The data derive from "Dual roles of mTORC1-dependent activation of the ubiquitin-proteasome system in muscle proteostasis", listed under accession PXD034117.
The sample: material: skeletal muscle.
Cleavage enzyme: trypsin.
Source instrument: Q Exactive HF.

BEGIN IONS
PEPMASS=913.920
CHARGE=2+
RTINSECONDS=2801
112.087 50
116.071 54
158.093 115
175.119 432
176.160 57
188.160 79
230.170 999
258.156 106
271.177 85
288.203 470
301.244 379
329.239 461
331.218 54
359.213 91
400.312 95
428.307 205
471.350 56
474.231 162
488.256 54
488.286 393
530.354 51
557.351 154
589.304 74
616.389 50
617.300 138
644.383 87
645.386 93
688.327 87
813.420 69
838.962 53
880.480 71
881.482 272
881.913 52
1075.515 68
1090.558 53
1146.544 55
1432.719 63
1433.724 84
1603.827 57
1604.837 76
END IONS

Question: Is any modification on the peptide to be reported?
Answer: Yes, the peptide carries a TMT 6/10/11-plex tag on the N-terminus and oxidation on M12.

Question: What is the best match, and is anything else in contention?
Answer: (+229.16)-EEEPVFDVDSEM(+15.99)R (confidence 99%)

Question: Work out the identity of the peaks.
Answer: 112.087 imm. R-NH3 | 158.093 y1-NH3 | 175.119 y1 | 230.170 cleaved tag | 258.156 y2-CH4SO | 331.218 a1 | 359.213 b1 | 474.231 y4-CH4SO | 488.256 b2 | 589.304 a3 | 617.300 b3 | 688.327 y6-CH4SO | 813.420 b5 | 1075.515 b7 | 1146.544 y10-CH4SO

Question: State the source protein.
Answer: Titin (Ttn, A2ASS6), residues 27970 to 27982.

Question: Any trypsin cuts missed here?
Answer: No missed cleavages.

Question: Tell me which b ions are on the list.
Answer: b1, b2, b3, b5 and b7.

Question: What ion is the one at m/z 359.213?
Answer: The ion b1 accounts for m/z 359.213: the first residue (E), charge 1+.